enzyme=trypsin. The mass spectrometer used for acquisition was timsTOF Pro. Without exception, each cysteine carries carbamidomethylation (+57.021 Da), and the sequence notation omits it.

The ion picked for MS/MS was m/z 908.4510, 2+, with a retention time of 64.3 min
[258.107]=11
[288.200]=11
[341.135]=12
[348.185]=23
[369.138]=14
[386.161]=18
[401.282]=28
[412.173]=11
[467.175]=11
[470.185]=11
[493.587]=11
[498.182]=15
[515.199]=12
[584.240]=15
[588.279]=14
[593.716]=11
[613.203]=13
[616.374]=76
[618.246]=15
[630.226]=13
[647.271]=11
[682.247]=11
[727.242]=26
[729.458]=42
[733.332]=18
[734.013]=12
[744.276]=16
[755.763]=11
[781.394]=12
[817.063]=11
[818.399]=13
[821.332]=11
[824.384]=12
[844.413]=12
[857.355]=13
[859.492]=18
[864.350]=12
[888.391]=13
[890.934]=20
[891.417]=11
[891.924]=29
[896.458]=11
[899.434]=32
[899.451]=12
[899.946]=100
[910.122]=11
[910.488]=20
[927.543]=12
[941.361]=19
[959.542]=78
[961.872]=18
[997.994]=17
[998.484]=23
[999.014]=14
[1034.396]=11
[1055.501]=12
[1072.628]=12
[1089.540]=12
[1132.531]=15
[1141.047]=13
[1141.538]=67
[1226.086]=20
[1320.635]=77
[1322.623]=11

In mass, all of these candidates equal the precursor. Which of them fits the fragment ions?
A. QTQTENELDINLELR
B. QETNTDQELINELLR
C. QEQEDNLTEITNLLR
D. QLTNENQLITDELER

Answer C: QEQEDNLTEITNLLR.

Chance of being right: 0.99
Fragment assignments: b2 = 258.107, y2 = 288.200, b3-17 = 369.138, b3 = 386.161, y3 = 401.282, b4-17 = 498.182, b4 = 515.199, b5-17 = 613.203, y5 = 616.374, b5 = 630.226, b6-17 = 727.242, y6 = 729.458, b6 = 744.276, y14^2 = 844.413, b7 = 857.355, precursor-18^2 = 899.451, precursor-17^2 = 899.946, b8-17 = 941.361, y8 = 959.542, y9 = 1072.628